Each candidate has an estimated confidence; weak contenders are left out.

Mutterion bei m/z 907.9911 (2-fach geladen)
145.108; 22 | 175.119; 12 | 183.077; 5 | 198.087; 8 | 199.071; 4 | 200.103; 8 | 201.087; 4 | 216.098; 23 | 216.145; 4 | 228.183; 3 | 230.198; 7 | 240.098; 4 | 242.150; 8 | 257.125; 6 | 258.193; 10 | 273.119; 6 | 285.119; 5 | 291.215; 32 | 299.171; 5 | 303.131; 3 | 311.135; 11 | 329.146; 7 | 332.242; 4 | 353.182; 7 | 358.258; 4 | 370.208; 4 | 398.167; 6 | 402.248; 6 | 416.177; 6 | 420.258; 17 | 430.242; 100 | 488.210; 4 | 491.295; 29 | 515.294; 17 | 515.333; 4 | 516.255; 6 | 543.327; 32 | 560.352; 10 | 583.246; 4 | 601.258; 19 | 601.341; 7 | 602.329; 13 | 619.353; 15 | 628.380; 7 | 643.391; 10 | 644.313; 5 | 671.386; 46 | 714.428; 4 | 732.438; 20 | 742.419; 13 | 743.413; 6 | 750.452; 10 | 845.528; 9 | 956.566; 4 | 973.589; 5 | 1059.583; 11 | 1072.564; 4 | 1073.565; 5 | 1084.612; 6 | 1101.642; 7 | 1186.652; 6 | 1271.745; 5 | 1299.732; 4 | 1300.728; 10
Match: [+42.0106]-ASQSQGIQQLLQAEK[+144.1021] [99%]
Mods: acetylation on the N-terminus and an iTRAQ 4-plex tag on K15; Molecular formula: C74[13C]3H131N22[15N]O27; Explained intensity: 40%; Bonds covered: 13 of 14; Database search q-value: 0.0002; Protein match: V-type proton ATPase subunit G 1 (Atp6v1g1, Q9CR51); Location: 2-16; Organism: Mus musculus; Order not fixed by the main ion series: A1-S2
Interpreted peaks:
* 291.215 = y1+
* 491.295 = y3+
* 145.108 = intact tag
* 732.438 = y5+
* 601.258 = b6+
* 420.258 = y2+
* 619.353 = y4+
* 602.329 = y4-NH3+
* 311.135 = b3-H2O+
* 845.528 = y6+
* 329.146 = b3+
* 601.341 = y4-H2O+
* 1101.642 = y8+
* 398.167 = b4-H2O+
* 1084.612 = y8-NH3+
* 416.177 = b4+
* 273.119 = internal-SQG
* 402.248 = y2-H2O+
* 285.119 = internal-SQS-H2O
* 973.589 = y7+
* 183.077 = b2-H2O+
* 299.171 = internal-QGI
* 1271.745 = y10+
* 370.208 = internal-IQQ
* 201.087 = b2+
* 714.428 = y5-H2O+
* 583.246 = b6-H2O+
* 303.131 = internal-SQS

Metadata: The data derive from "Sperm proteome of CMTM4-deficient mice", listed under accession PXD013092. Sample species: Mus musculus. The peptides result from digestion with trypsin. The instrument used was Q Exactive.